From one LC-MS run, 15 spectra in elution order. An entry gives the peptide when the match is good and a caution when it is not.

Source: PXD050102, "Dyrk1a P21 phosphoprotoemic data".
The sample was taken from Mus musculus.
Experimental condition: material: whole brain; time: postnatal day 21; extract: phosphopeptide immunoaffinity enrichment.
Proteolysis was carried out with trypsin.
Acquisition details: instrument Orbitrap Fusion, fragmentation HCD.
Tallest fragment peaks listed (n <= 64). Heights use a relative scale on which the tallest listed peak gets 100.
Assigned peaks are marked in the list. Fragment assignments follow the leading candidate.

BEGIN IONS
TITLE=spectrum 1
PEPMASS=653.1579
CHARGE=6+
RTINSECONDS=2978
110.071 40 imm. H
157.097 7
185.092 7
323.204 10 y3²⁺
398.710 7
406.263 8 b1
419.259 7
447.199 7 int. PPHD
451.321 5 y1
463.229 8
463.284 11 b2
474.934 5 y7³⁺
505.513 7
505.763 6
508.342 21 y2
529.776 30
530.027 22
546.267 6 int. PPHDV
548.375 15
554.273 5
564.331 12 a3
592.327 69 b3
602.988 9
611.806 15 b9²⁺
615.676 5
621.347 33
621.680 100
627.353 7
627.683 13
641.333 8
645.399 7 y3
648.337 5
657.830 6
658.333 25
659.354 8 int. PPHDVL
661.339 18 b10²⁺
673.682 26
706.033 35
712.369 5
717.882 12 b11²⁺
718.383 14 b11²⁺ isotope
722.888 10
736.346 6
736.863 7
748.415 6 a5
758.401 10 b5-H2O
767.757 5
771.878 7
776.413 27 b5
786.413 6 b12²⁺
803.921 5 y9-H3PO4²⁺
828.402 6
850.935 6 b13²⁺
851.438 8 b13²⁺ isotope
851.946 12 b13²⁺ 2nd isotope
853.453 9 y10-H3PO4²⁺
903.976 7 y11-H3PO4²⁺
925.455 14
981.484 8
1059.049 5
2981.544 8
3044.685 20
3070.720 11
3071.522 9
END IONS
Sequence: (+304.21)-TGEPSPPHDVLHEPPDTVS(+79.97)DDDK(+304.21)DHGK(+304.21) [near certain]
Elemental formula: C147[13C]21H261N38[15N]6O60P

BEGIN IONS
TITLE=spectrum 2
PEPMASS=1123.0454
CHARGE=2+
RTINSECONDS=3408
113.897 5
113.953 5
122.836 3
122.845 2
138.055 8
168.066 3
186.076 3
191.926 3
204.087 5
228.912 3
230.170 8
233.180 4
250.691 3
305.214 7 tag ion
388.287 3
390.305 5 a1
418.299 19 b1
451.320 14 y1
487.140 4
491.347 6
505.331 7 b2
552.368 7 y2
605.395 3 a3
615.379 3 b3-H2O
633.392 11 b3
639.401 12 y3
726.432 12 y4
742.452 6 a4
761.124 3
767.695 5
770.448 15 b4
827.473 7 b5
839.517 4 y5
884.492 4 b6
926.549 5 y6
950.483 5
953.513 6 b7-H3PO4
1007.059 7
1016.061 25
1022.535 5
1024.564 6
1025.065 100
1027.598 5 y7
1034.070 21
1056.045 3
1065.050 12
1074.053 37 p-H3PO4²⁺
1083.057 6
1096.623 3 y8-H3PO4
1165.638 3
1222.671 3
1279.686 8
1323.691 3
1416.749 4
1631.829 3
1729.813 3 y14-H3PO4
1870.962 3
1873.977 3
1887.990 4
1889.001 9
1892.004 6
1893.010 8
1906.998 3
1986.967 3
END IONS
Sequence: (+304.21)-ISQHGGS(+79.97)S(+79.97)TSLSSTK(+304.21) [very likely]
Elemental formula: C75[13C]14H153N21[15N]4O37P2

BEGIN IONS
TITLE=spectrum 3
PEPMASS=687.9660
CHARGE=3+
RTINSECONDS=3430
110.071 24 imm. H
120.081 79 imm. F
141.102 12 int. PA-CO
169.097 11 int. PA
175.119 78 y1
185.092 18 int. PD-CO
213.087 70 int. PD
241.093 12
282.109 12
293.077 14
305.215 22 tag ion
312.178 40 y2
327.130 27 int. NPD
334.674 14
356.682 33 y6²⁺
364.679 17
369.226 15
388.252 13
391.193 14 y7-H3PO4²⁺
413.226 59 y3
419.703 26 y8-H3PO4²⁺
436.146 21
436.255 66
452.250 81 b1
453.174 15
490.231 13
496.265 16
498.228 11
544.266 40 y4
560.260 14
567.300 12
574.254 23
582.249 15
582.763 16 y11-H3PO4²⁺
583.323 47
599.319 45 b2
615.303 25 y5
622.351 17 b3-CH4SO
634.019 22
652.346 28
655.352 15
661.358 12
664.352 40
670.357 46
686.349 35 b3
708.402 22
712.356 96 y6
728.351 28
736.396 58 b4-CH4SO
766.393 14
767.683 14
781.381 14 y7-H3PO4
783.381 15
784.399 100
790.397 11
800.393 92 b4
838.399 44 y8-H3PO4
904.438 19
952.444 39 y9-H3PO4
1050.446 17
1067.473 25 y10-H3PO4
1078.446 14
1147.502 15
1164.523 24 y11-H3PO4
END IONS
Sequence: (+304.21)-M(+15.99)FSNPDNGS(+79.97)PAMTHR [near certain]
Elemental formula: C76[13C]7H130N23[15N]2O30PS2

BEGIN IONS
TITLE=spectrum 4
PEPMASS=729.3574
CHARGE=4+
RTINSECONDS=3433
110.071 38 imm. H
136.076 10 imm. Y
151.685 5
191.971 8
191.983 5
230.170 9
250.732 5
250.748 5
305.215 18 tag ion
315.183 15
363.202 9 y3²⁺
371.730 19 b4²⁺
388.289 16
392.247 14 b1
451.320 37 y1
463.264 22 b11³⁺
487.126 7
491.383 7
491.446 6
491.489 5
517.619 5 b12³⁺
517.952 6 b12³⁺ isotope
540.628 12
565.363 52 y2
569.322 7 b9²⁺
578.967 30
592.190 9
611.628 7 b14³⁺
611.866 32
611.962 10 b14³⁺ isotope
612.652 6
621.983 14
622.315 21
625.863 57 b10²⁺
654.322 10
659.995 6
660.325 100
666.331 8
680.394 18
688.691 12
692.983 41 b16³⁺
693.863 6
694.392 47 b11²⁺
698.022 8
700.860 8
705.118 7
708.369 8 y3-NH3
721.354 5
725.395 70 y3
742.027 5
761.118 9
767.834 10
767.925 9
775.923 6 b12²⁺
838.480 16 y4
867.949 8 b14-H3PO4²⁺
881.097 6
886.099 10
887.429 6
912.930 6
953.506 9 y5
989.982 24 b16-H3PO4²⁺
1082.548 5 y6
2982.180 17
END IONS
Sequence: (+304.21)-SPPRPSPGGLHYS(+79.97)DEDIC(+57.02)NK(+304.21) [near certain]
Elemental formula: C110[13C]14H195N30[15N]4O42PS

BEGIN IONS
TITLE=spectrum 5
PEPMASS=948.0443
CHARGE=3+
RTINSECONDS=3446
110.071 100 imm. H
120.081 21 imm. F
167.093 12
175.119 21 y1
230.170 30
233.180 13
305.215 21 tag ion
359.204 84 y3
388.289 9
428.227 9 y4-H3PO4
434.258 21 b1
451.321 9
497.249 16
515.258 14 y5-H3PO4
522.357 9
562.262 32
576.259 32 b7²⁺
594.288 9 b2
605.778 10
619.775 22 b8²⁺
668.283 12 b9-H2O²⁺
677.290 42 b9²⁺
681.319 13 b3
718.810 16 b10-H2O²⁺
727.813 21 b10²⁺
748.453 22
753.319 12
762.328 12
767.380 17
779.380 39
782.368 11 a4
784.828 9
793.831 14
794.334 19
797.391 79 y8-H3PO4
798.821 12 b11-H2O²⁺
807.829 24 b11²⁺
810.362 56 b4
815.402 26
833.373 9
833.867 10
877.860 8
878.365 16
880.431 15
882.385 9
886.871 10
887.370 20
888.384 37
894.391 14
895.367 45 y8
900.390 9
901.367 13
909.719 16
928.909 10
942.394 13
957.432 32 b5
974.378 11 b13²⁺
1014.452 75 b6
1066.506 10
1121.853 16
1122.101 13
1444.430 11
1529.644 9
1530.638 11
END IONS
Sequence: (+304.21)-EC(+57.02)SEFGHSDTC(+57.02)WM(+15.99)PGQSS(+79.97)PSR [very likely]
Elemental formula: C107[13C]7H170N31[15N]2O44PS3

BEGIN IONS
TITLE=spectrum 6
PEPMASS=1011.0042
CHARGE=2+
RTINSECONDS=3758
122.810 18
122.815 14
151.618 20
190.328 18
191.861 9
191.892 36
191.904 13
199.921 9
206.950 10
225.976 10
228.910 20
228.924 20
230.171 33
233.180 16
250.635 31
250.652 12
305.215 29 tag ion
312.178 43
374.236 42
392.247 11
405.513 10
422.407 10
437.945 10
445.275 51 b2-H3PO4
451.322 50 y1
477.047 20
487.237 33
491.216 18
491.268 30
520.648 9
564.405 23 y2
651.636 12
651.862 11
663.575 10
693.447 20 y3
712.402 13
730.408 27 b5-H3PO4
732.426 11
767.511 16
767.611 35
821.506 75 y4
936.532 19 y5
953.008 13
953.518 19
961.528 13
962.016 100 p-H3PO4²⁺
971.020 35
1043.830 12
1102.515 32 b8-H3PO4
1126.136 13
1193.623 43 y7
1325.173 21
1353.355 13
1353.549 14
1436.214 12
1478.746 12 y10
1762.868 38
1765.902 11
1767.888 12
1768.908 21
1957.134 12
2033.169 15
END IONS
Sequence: (+304.21)-S(+79.97)APTSPC(+57.02)DQELK(+304.21) [very likely]; or (+304.21)-SAPTS(+79.97)PC(+57.02)DQELK(+304.21) [long shot]
Elemental formula: C70[13C]14H140N17[15N]4O31PS

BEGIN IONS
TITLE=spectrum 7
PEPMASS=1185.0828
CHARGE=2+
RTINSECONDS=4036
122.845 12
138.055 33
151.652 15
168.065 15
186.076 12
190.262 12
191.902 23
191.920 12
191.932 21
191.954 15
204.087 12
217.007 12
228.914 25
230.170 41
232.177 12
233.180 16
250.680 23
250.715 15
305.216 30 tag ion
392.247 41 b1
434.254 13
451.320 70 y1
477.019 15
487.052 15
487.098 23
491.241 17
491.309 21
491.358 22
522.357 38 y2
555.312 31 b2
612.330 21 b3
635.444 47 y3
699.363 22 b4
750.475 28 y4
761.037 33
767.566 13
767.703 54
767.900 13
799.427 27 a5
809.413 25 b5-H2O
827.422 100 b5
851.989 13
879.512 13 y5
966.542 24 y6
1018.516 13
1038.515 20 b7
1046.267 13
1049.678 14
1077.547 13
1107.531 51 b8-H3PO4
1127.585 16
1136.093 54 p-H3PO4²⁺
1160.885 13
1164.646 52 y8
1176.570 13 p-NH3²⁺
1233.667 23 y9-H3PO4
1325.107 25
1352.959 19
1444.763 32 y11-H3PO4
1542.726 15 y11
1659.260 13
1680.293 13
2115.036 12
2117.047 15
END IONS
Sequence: (+304.21)-SYGSQPNS(+79.97)PTSEDLAK(+304.21) [near certain]
Elemental formula: C86[13C]14H160N21[15N]4O38P

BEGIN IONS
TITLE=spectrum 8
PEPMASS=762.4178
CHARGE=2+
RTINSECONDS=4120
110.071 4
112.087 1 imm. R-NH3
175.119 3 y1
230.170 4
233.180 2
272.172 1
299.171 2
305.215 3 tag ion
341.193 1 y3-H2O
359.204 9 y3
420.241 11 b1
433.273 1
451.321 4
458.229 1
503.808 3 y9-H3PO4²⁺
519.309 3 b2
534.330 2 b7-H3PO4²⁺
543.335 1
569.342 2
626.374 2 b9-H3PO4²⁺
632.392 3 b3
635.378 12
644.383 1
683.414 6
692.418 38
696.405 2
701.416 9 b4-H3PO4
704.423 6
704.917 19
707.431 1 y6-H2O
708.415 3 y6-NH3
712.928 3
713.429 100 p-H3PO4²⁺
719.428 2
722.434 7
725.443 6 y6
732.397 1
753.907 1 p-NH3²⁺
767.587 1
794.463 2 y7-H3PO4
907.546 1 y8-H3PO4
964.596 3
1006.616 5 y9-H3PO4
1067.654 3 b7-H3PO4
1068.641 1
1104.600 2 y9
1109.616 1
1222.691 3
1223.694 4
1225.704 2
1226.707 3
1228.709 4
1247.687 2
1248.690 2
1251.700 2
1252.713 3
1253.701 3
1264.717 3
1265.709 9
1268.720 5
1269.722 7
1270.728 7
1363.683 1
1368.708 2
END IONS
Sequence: (+304.21)-DVLS(+79.97)PLRPSR [near certain]
Elemental formula: C57[13C]7H112N17[15N]2O21P

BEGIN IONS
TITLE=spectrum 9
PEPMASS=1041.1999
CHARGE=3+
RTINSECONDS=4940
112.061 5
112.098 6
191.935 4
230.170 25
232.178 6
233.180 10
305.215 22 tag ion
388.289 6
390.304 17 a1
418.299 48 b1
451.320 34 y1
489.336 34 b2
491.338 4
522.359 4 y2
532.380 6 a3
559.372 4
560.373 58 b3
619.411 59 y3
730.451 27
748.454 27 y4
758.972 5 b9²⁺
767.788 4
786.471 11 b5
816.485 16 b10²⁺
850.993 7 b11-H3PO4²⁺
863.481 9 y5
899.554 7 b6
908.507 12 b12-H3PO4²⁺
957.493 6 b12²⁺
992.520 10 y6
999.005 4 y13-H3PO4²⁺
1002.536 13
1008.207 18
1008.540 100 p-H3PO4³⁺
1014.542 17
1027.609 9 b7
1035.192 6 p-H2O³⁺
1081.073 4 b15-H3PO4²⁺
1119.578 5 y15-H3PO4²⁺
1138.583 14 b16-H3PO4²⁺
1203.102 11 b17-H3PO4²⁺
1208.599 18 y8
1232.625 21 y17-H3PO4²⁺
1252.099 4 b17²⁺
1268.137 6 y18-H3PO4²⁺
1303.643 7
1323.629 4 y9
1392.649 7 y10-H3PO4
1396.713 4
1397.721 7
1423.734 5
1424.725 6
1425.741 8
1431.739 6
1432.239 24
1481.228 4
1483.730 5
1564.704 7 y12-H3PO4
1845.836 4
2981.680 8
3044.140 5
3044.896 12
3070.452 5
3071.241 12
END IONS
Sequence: (+304.21)-IAAPELQK(+304.21)GDS(+79.97)DSEEDEPAK(+304.21) [near certain]
Elemental formula: C112[13C]21H217N26[15N]6O50P

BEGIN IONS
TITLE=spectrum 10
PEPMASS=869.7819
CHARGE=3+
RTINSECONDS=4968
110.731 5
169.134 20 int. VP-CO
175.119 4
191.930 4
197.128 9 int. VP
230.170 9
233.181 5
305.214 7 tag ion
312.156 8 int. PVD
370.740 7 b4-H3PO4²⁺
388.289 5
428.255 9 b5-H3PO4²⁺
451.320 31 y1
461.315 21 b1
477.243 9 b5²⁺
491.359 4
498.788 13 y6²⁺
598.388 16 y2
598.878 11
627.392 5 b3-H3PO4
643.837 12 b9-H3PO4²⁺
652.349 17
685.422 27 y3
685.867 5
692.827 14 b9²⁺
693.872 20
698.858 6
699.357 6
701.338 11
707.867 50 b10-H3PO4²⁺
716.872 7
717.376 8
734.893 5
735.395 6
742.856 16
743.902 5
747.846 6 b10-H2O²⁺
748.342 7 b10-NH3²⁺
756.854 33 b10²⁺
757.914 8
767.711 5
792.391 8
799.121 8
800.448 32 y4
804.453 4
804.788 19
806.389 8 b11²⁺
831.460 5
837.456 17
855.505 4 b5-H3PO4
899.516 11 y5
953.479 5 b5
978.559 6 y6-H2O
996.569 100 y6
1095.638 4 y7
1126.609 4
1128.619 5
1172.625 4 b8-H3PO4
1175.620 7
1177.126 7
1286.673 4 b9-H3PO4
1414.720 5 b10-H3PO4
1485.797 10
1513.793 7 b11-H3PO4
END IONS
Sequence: (+304.21)-RPS(+79.97)LDSTENQVPVDSFK(+304.21) [near certain]
Elemental formula: C98[13C]14H182N25[15N]4O39P

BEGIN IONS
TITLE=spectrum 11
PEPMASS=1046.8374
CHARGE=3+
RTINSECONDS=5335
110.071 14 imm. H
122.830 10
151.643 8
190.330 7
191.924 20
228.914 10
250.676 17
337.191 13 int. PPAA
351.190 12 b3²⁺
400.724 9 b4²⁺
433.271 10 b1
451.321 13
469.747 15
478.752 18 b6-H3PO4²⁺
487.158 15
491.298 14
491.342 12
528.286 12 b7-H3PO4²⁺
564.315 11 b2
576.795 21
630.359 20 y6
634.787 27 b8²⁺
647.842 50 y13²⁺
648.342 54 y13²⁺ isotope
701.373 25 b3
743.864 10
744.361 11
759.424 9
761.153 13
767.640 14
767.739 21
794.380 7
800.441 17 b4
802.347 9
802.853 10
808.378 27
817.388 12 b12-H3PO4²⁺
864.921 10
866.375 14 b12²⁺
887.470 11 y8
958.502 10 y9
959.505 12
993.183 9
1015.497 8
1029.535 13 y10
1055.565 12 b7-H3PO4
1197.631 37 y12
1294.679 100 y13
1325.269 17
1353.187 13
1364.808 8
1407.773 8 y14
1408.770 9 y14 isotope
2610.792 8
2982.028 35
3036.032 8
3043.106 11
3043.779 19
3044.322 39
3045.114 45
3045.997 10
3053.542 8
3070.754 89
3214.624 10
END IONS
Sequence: (+304.21)-QMHVS(+79.97)SVDYGNELPPAAAEQPTSIGR [toss-up]; or (+304.21)-QMHVSS(+79.97)VDYGNELPPAAAEQPTSIGR [toss-up]

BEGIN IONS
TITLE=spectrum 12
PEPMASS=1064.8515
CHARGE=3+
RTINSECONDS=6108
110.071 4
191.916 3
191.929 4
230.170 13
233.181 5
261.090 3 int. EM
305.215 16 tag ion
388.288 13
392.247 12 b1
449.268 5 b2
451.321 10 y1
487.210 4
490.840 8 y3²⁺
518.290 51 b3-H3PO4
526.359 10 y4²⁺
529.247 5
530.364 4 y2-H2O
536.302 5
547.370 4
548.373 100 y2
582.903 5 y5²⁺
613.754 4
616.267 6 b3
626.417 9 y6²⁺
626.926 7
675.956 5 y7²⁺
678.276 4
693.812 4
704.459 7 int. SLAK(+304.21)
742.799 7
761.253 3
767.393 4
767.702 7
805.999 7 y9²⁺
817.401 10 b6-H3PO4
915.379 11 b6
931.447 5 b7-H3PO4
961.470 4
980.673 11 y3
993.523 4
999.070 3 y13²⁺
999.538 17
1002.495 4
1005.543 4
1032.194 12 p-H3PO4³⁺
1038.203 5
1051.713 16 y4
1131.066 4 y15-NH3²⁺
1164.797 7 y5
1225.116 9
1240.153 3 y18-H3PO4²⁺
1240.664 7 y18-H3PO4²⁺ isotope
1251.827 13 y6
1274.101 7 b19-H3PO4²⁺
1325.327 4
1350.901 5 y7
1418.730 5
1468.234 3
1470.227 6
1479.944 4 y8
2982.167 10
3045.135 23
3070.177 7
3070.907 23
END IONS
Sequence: (+304.21)-SGS(+79.97)PSDNS(+79.97)GAEEMEVSLAK(+304.21)PK(+304.21) [near certain]
Elemental formula: C110[13C]21H219N27[15N]6O51P2S

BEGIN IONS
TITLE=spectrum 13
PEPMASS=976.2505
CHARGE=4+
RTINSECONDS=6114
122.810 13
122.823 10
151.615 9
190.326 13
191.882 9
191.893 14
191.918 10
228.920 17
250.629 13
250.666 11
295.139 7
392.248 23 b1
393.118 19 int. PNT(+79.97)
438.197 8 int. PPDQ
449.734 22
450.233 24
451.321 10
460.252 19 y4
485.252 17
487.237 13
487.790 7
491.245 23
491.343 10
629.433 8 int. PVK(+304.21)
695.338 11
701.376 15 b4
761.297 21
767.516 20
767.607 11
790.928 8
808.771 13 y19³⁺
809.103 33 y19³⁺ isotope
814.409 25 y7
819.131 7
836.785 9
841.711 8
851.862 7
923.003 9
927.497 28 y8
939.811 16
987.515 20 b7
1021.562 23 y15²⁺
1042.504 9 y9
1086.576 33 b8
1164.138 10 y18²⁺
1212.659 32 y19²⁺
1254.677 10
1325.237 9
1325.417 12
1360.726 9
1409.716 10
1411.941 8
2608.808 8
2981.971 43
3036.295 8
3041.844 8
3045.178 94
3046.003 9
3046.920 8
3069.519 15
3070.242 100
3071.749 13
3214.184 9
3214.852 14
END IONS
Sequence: (+304.21)-SPPDQSAVPNT(+79.97)PPSTPVK(+304.21)LEEDLPQEPTSR [likely]; or (+304.21)-SPPDQS(+79.97)AVPNTPPSTPVK(+304.21)LEEDLPQEPTSR [long shot]

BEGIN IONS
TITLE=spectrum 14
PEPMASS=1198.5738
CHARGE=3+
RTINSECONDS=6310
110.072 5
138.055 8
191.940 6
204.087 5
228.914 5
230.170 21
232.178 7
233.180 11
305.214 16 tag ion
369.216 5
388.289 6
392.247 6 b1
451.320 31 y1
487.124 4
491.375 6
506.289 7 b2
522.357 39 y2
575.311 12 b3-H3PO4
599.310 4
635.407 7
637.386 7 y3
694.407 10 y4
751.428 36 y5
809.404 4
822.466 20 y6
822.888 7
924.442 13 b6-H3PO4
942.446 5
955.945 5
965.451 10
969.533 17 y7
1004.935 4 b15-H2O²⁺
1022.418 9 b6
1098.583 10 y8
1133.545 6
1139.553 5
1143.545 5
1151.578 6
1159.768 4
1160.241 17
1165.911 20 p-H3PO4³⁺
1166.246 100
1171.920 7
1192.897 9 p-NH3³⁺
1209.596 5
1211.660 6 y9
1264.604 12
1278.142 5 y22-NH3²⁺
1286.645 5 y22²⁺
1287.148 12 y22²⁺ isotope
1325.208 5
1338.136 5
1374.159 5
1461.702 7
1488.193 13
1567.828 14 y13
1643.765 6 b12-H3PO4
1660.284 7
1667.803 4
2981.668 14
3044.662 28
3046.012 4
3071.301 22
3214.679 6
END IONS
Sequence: (+304.21)-SNS(+79.97)FSDEREFSAPSTPTGTLEFAGGDAK(+304.21) [very likely]; or (+304.21)-SNSFS(+79.97)DEREFSAPSTPTGTLEFAGGDAK(+304.21) [long shot]
Elemental formula: C140[13C]14H236N35[15N]4O57P

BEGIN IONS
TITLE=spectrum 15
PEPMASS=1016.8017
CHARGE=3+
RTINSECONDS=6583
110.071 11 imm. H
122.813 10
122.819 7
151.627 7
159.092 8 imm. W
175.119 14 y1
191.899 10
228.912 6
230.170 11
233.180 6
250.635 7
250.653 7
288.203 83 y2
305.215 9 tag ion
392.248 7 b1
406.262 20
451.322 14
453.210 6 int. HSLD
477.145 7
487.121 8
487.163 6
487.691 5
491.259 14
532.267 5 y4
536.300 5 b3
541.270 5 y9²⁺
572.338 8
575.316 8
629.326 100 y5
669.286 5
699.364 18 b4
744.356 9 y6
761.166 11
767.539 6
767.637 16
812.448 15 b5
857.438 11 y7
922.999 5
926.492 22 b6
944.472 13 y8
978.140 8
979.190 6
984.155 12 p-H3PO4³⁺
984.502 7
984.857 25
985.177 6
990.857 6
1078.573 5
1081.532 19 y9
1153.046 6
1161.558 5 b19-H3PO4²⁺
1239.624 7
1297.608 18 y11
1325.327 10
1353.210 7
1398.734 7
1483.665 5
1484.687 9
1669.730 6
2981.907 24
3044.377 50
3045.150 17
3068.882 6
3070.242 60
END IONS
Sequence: (+304.21)-SGSYLNSS(+79.97)INSAWSEHSLDPEDIR [toss-up]; or (+304.21)-SGSYLNS(+79.97)SINSAWSEHSLDPEDIR [toss-up]; or (+304.21)-SGSYLNSSINS(+79.97)AWSEHSLDPEDIR [long shot]